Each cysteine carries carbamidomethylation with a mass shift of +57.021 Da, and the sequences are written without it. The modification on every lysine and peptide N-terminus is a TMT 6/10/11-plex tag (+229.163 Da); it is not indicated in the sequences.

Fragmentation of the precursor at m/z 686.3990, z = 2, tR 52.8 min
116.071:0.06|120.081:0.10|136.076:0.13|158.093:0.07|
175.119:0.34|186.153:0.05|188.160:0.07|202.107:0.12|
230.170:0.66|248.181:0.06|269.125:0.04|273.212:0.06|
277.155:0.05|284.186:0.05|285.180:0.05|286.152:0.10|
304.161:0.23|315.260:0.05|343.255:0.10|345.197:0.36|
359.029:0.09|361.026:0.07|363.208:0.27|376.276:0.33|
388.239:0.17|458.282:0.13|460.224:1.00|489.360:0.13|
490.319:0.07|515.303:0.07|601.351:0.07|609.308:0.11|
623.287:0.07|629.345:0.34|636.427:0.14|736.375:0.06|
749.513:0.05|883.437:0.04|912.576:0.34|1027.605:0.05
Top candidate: DN(+0.98)YLFLK (99%)
Monoisotopic mass: 1370.7851 Da
Precursor mass error: -1.2 ppm
Share of listed intensity explained: 55%
Bonds covered: 6 of 6
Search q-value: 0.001
Protein: Protein-arginine deiminase type-2 (Padi2, Q08642)
Location: 324-330
Stretches of unproven order: none
Annotated peaks: Imm-F at 120.081, Imm-Y at 136.076, intact tag at 230.170, YL internal at 277.155, b1+ at 345.197, y1+ at 376.276, b2+ at 460.224, y2+ at 489.360, b3+ at 623.287, y3+ at 636.427, b4+ at 736.375, y4+ at 749.513, b5+ at 883.437, y5+ at 912.576, y6+ at 1027.605

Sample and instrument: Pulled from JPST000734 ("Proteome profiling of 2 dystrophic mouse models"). The sample analysed here came from Mus musculus. Peptides were generated by digestion with trypsin. Fragmentation by HCD; spectra measured on Q Exactive.